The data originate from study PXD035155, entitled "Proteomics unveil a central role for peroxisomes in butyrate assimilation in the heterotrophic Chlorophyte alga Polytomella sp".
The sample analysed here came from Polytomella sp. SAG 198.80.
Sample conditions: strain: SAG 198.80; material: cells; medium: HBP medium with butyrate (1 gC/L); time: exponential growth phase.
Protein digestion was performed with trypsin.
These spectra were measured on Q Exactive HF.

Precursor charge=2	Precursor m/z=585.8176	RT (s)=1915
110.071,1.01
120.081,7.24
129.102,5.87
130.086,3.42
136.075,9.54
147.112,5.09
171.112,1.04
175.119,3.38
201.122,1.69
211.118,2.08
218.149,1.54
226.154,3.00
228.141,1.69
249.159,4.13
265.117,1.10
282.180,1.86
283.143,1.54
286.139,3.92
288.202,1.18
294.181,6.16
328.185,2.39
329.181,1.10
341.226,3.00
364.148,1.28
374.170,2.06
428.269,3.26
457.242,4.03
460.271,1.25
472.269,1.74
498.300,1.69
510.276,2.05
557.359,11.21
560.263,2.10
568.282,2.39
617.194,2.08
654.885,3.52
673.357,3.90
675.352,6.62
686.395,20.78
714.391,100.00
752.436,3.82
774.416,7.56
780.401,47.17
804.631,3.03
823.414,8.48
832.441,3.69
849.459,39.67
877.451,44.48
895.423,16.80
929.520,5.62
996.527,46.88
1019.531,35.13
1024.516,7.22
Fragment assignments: 147.112 y1 +K, 294.181 y2 +F, 457.242 y3 +Y, 341.226 b3 +ARL, 714.391 b6 +PFE, 877.451 b7 +Y, 1024.516 b8 +F, 129.102 y1-18, 130.086 y1-17, 211.118 b2-17, 686.395 a6, 849.459 a7, 996.527 a8, 374.170 PFE internal, 120.081 immonium F, 136.075 immonium Y
Ranked matches:
1) ARLPFEYFK (0.95)
Chemical formula: C58H83N13O13
Monoisotopic mass: 1169.6233 Da
Mass error: -2.3 ppm
Matched intensity: 60%
Cleavages seen: 4 of 8
Order not fixed by the main ion series: A1-L3, P4-E6